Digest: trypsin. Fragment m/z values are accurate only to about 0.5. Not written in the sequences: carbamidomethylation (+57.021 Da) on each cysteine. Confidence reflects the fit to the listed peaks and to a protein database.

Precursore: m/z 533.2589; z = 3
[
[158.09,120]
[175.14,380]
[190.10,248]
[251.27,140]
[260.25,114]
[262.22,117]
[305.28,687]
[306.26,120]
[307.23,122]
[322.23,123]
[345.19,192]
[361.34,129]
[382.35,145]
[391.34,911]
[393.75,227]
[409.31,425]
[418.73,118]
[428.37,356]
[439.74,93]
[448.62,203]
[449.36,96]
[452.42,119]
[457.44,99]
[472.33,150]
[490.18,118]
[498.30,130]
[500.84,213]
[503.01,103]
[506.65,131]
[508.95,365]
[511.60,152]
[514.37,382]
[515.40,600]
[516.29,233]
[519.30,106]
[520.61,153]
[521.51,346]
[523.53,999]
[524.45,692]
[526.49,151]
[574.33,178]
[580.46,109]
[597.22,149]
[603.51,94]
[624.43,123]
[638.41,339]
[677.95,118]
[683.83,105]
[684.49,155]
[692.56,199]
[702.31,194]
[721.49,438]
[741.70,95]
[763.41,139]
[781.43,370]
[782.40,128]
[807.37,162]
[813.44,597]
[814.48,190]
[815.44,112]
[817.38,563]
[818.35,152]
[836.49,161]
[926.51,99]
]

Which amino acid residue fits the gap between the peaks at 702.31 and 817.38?
The peaks are 115.07 apart, matching aspartate (D) with residue mass 115.03.

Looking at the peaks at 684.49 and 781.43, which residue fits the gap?
Observed 96.94, residue mass 97.05, matched to proline (P).

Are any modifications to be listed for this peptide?
No, none to report.

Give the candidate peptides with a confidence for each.
1) KTESGAGADPSFQFR (firm)

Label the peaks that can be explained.
175.14: y1
322.23: y2
597.22: y4
684.49: y5
781.43: y6
391.34: y6(2+)
574.33: b6
702.31: b8
817.38: b9
409.31: b9(2+)
158.09: y1-NH3
763.41: y6-H2O
782.40: y6 13C
818.35: b9 13C

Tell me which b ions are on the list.
b6, b8 and b9.

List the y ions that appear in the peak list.
y1, y2, y4, y5 and y6.